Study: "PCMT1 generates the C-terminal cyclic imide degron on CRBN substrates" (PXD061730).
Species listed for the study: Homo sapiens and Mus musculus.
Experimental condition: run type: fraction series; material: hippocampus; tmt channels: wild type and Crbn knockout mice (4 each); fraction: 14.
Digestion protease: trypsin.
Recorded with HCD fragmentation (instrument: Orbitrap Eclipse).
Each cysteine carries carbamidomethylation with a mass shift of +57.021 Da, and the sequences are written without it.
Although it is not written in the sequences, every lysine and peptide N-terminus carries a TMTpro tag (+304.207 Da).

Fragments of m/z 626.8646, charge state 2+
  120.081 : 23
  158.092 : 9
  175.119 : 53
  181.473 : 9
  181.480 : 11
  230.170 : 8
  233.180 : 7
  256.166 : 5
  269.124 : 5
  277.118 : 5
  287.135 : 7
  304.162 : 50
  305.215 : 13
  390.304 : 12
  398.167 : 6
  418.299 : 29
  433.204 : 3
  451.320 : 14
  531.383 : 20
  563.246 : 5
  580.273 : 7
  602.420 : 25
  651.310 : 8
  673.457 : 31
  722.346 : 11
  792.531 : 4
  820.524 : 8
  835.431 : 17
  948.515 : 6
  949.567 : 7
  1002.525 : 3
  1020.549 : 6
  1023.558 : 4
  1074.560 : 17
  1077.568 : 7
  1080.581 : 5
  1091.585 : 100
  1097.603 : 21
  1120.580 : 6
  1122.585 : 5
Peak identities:
- imm F, 120.081
- y1-NH3, 158.092
- y1, 175.119
- internal LAA, 256.166
- internal FE, 277.118
- y2-NH3, 287.135
- y2, 304.162
- cleaved tag, 305.215
- a1, 390.304
- b1, 418.299
- y3, 433.204
- b2, 531.383
- y4-NH3, 563.246
- y4, 580.273
- b3, 602.420
- y5, 651.310
- b4, 673.457
- y6, 722.346
- a5, 792.531
- b5, 820.524
- y7, 835.431
- b6, 949.567
Match: LLAAFEER
Estimated probability: 0.99
Other candidates: none
Chemical formula: C51[13C]7H94N12[15N]2O16; Theoretical neutral mass: 1251.7148 Da